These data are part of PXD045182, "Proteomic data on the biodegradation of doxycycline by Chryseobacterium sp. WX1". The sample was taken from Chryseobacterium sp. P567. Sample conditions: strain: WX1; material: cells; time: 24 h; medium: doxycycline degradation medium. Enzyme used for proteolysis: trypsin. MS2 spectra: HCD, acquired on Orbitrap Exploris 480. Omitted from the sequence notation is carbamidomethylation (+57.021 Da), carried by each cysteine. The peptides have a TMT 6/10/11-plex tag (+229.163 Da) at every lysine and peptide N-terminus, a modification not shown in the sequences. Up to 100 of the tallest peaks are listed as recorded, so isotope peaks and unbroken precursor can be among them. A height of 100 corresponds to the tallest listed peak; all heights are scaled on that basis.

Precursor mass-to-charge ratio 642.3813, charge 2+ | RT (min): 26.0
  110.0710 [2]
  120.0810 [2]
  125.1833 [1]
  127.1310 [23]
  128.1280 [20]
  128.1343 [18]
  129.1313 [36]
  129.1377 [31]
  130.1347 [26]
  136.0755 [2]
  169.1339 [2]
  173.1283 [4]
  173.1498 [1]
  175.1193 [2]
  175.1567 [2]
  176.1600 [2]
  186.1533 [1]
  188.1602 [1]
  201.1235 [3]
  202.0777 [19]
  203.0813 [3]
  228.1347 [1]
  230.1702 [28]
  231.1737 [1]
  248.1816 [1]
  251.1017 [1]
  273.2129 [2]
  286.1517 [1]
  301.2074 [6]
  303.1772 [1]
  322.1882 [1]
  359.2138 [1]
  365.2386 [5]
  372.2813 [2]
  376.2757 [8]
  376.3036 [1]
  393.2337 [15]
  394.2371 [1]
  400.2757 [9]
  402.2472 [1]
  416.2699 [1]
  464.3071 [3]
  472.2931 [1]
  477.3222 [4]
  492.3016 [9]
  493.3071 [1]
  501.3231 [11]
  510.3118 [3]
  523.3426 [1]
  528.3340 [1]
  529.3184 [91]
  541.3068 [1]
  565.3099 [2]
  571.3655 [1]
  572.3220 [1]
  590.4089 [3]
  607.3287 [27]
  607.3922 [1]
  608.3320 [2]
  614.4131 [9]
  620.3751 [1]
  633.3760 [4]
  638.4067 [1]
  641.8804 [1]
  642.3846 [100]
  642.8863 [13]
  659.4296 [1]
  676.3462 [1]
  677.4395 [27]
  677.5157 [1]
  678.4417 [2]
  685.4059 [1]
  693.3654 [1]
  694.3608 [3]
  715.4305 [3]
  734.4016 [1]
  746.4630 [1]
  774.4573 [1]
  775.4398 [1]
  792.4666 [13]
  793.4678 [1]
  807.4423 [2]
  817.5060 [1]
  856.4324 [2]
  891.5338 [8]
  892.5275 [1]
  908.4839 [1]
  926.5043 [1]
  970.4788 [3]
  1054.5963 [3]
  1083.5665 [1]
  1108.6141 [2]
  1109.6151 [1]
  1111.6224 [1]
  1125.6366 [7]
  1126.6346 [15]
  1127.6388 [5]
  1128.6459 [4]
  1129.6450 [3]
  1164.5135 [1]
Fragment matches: precursor²⁺ = 642.3846, tag reporter = 129.1313, tag reporter = 129.1377, tag ion = 230.1702, b3 = 607.3287, y4 = 677.4395, tag reporter = 130.1347, tag reporter = 127.1310, tag reporter = 128.1280, tag reporter = 128.1343, b1 = 393.2337, y5 = 792.4666, precursor²⁺ iso1 = 642.8863, b2 = 492.3016, y6 = 891.5338, y1 = 376.2757, a1 = 365.2386, y2 = 477.3222, precursor-H2O²⁺ = 633.3760, y3 = 590.4089, b4 = 694.3608, a2 = 464.3071, imm Y = 136.0755, b3 iso1 = 608.3320, y4 iso1 = 678.4417, b5 = 807.4423, b1 iso1 = 394.2371, y5 iso1 = 793.4678, y5-NH3 = 775.4398, b6 = 908.4839, tag ion iso1 = 231.1737, b2 iso1 = 493.3071, y5-H2O = 774.4573, b4-H2O = 676.3462, y4-H2O = 659.4296
Peptide call: YVN[Deamidated]SLTK 99%
Mods: deamidation on N3
Theoretical neutral mass: 1282.7538 Da
Error: -4.5 ppm
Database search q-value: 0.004
Observed mass: 1282.748 Da
Residues the ladder does not order: none